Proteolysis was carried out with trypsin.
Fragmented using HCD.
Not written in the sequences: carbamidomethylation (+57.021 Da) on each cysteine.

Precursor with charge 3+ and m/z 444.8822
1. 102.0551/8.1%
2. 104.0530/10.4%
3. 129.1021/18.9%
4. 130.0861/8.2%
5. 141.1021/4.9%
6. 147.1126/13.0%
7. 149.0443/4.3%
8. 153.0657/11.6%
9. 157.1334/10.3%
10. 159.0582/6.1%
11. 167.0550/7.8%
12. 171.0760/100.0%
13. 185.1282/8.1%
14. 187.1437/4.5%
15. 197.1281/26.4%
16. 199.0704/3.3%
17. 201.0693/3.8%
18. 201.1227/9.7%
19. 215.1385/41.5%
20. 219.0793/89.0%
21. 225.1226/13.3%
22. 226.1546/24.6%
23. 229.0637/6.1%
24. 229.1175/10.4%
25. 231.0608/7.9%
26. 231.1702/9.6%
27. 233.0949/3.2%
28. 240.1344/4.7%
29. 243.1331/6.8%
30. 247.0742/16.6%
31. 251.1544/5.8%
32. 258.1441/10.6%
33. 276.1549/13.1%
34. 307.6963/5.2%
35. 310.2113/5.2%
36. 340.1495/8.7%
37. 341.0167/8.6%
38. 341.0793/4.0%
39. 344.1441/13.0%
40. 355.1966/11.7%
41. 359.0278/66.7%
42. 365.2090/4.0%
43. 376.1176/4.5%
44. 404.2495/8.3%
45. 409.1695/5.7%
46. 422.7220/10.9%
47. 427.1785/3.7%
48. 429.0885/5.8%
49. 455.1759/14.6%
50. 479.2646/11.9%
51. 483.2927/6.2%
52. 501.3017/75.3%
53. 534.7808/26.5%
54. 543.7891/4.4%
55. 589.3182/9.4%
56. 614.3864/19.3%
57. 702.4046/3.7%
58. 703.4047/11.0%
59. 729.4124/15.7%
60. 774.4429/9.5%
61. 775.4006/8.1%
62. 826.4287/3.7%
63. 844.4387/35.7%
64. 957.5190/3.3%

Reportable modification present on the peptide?
No modification to report.

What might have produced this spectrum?
DMELDDLPKEK, confident

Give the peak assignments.
102.0551 (imm(E)) | 104.0530 (imm(M)) | 129.1021 (y1-H2O) | 130.0861 (y1-NH3) | 147.1126 (y1) | 201.1227 (internal LD-CO) | 215.1385 (internal EL-CO) | 219.0793 (a2) | 225.1226 (internal EL-H2O) | 226.1546 (internal PK) | 229.0637 (b2-H2O) | 229.1175 (internal LD) | 231.0608 (internal DD) | 243.1331 (internal EL) | 247.0742 (b2) | 251.1544 (y4++) | 258.1441 (y2-H2O) | 276.1549 (y2) | 307.6963 (y5++) | 344.1441 (internal LDD) | 355.1966 (internal PKE) | 365.2090 (y6++) | 376.1176 (b3) | 404.2495 (y3) | 422.7220 (y7++) | 479.2646 (y8++) | 483.2927 (y4-H2O) | 501.3017 (y4) | 534.7808 (y9-H2O++) | 543.7891 (y9++) | 614.3864 (y5) | 729.4124 (y6) | 826.4287 (y7-H2O) | 844.4387 (y7) | 957.5190 (y8)

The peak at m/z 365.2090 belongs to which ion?
At m/z 365.2090: y6++, corresponding to the last 6 residues (DLPKEK), charge 2+.

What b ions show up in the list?
b2 and b3.